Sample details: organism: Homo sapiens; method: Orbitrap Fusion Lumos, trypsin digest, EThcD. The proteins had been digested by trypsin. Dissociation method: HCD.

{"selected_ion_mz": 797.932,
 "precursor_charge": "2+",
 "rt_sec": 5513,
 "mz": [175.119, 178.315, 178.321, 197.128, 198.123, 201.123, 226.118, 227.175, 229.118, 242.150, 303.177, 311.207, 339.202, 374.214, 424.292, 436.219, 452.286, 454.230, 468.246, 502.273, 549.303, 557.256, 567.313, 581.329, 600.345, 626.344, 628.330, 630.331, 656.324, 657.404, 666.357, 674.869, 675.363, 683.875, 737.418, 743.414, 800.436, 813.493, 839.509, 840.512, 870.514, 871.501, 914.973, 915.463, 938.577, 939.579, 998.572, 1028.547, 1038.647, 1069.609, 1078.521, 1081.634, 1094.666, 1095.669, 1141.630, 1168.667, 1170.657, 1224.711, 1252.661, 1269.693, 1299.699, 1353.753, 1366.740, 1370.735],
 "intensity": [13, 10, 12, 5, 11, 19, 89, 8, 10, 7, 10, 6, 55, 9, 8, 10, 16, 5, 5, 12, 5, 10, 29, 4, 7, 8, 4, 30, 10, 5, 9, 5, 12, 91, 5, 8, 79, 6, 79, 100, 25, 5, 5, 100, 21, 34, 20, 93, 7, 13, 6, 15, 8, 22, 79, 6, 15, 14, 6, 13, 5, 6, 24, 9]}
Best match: EVPQLLDGIQQAGAR, 0.99
Modifications: none | Elemental formula: C68H115N21O23 | Matched intensity: 63% | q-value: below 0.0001 | Observed mass: 1593.849 Da
Annotated peaks:
175.119: y(1)
197.128: internal VP
198.123: internal PQ-CO
201.123: a(2)
226.118: internal PQ
227.175: internal LL
229.118: b(2)
242.150: internal QL
303.177: y(3)
339.202: internal PQL
374.214: y(4)
436.219: b(4)-H2O
452.286: internal PQLL
454.230: b(4)
502.273: y(5)
549.303: b(5)-H2O
567.313: b(5)
626.344: y(12)-H2O²⁺
630.331: y(6)
674.869: y(13)-H2O²⁺
675.363: y(13)-NH3²⁺
683.875: y(13)²⁺
743.414: y(7)
800.436: y(8)
915.463: y(9)
1028.547: y(10)
1141.630: y(11)
1252.661: y(12)-NH3
1269.693: y(12)
1366.740: y(13)